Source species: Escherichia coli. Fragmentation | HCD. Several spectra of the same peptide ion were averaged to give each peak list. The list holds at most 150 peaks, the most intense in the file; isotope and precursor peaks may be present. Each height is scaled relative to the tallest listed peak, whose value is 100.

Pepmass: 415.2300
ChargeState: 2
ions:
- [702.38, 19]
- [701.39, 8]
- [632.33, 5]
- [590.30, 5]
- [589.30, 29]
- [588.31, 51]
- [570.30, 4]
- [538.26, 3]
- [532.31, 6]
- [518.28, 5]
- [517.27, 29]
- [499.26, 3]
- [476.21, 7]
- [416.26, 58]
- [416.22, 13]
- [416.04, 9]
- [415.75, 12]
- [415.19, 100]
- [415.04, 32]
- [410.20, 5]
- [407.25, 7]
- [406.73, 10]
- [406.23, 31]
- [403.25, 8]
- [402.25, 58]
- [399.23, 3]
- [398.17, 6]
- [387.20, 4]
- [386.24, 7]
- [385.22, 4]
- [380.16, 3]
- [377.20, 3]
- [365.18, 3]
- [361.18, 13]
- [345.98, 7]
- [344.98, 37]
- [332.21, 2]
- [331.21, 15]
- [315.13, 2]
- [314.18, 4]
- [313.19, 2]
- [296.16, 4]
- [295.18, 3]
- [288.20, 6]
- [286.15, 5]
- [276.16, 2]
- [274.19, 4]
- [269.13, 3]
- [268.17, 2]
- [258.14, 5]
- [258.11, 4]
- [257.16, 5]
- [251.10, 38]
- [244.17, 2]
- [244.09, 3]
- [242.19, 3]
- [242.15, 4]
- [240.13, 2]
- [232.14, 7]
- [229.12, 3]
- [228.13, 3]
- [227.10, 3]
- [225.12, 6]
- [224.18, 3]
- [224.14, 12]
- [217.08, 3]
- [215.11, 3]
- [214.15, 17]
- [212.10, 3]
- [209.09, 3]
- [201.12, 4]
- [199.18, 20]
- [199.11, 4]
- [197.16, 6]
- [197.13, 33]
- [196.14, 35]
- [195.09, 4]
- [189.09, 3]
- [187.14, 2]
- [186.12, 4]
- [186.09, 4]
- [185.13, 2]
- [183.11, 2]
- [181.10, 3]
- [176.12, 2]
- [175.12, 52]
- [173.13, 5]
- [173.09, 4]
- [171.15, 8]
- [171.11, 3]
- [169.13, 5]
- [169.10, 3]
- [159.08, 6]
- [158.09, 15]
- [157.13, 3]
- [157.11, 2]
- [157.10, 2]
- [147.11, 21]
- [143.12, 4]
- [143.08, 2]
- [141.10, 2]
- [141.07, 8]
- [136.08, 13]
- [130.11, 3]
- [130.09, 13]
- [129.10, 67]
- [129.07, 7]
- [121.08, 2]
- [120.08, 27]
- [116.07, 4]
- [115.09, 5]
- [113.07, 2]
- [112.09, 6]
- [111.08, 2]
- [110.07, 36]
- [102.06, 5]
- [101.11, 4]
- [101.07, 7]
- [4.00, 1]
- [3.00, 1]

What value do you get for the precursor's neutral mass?
828.445 Da, found by subtracting 1.00728 from the m/z and multiplying the difference by 2.

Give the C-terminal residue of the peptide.
Arginine, i.e. R.

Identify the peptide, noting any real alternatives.
QLADAGVR (near certain, 99%)

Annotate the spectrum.
402.25 = y4 | 175.12 = y1 | 588.31 = y6 | 406.23 = precursor-18^2+ | 517.27 = y5 | 214.15 = a2 | 158.09 = y1-17 | 331.21 = y3 | 224.14 = b2-18 | 406.73 = precursor-18^2+ isotope | 403.25 = y4 isotope | 701.39 = y7 | 101.07 = a1 | 225.12 = b2-17 | 112.09 = immonium R-17 | 410.20 = b4-18 | 518.28 = y5 isotope | 257.16 = y2-17 | 242.15 = b2 | 274.19 = y2 | 296.16 = b3-17 | 258.11 = int ADA | 314.18 = y3-17 | 385.22 = y4-17 | 570.30 = y6-18 | 244.09 = int DAG | 538.26 = b6-18 | 295.18 = b3-18 | 228.13 = int AGV | 315.13 = int ADAG | 176.12 = y1 isotope | 313.19 = b3 | 157.11 = y1-18 | 332.21 = y3 isotope

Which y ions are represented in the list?
y1, y2, y3, y4, y5, y6 and y7.